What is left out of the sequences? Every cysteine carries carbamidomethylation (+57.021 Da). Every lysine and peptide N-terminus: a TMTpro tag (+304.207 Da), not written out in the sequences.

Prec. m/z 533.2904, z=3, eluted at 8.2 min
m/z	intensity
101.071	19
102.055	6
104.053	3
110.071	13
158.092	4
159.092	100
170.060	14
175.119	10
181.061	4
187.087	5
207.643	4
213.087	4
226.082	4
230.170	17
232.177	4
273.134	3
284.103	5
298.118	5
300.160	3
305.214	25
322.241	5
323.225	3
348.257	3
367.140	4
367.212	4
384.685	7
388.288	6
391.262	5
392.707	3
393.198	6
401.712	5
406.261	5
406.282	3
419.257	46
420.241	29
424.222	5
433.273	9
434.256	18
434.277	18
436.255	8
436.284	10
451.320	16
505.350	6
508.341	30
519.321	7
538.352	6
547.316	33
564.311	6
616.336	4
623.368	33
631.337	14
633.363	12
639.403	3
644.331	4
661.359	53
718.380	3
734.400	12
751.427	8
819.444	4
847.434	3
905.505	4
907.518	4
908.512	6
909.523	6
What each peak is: 451.320 y1 +K, 508.341 y2 +G, 623.368 y3 +D, 751.427 y4 +Q, 419.257 b1 +N, 547.316 b2 +Q, 661.359 b3 +N, 847.434 b4 +W, 734.400 y4-NH3, 367.212 y4-H2O 2+, 644.331 b3-NH3, 391.262 a1, 519.321 a2, 633.363 a3, 819.444 a4, 101.071 immonium Q, 159.092 immonium W, 305.214 intact tag
Proposed peptide: NQNWQDGK
Reliability: 0.99
Modified residues: only the fixed ones
Precursor mass error: -0.7 ppm
Explained intensity: 57%
Backbone bonds with an ion: 7 of 7
Protein: Filamin-B (Flnb, Q80X90)
Position in protein: 162-169
Species: Mus musculus
Observed mass: 1596.849 Da
Cleavage: one end was not made by the enzyme

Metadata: Material from Mus musculus was analysed. Sample details: material: hematopoietic progenitor cells; extract: total proteome; mixed genotypes: Csnk1a1 wild type, heterozygous floxed, haploinsufficient, E98V mutant; fraction: 28. Cleaved with trypsin. Which instrument and fragmentation? Orbitrap Exploris 480 and HCD.